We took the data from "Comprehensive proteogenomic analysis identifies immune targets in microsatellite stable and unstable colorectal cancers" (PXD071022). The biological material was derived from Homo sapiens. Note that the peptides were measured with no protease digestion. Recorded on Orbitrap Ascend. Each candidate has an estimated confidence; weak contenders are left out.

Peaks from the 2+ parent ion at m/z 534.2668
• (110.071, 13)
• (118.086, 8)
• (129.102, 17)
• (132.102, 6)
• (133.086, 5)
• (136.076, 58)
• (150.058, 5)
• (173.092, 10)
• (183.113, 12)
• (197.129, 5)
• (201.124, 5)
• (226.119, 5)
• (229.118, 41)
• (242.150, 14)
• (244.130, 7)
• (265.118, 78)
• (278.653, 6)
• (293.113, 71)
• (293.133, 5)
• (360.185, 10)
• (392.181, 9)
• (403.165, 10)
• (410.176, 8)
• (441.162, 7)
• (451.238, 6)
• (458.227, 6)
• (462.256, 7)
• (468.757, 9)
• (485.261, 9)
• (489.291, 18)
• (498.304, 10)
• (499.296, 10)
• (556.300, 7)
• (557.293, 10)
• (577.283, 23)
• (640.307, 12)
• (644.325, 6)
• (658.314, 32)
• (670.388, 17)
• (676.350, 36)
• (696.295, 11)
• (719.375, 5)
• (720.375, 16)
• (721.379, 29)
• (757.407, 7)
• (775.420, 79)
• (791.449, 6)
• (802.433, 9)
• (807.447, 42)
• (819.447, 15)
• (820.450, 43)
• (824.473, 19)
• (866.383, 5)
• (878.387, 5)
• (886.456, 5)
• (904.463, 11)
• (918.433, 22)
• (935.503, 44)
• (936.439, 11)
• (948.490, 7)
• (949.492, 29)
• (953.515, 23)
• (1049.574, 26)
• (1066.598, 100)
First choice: YEVVDKDSI
Confidence: very strong
Molecular formula: C47H74N10O18; Theoretical neutral mass: 1066.5183 Da; Precursor mass error: +0.7 ppm; Backbone bonds with an ion: 6 of 8; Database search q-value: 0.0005; From protein: U5 small nuclear ribonucleoprotein 200 kDa helicase (SNRNP200, O75643); Taxon: Homo sapiens; Neutral mass: 1066.519 Da; Residues the ladder does not order: K6-S8
Fragment annotation:
ion	m/z
y1	132.102
immonium Y	136.076
y2-H2O	201.124
a2	265.118
b2	293.113
b3	392.181
int(VDKD)	458.227
y4	462.256
y5	577.283
y6	676.350
y7-H2O	757.407
y7	775.420
y8-H2O	886.456
y8	904.463
b8	936.439